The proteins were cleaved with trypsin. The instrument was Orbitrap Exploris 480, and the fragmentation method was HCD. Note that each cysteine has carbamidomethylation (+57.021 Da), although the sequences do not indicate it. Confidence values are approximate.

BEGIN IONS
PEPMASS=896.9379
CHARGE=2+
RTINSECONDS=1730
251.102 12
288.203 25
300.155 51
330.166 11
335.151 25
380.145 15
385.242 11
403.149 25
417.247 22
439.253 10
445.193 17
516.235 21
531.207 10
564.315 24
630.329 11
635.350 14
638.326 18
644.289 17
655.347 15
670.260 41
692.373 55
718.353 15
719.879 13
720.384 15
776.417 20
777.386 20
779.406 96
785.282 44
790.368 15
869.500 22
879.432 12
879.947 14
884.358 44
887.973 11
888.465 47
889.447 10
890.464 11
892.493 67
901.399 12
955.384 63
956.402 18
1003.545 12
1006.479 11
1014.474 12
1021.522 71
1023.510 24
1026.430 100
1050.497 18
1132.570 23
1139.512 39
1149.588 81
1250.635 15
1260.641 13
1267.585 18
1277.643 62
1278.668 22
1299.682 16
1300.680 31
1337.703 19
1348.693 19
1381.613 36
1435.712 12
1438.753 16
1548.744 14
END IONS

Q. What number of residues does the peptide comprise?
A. A total of 16 residues.

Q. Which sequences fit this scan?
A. IDTDAQQELSGAFEIR
How sure: 99%

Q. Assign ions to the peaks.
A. 288.20 y2, 330.17 b3, 403.15 internal DTDA, 417.25 y3, 445.19 b4, 516.24 b5, 564.32 y4, 630.33 y11-H2O^2, 635.35 y5, 644.29 b6, 692.37 y6, 779.41 y7, 884.36 b8-NH3, 892.49 y8, 901.40 b8, 1014.47 b9, 1021.52 y9, 1132.57 y10-NH3, 1149.59 y10, 1277.64 y11, 1348.69 y12
Probable second peptide in the scan: ALDINQLAAVDGYDCR, charge 2, m/z 897.43; its peaks: 300.16 b3, 335.15 y2, 655.35 b6, 670.26 y5, 1026.43 y9, 1139.51 y10, 1381.61 y12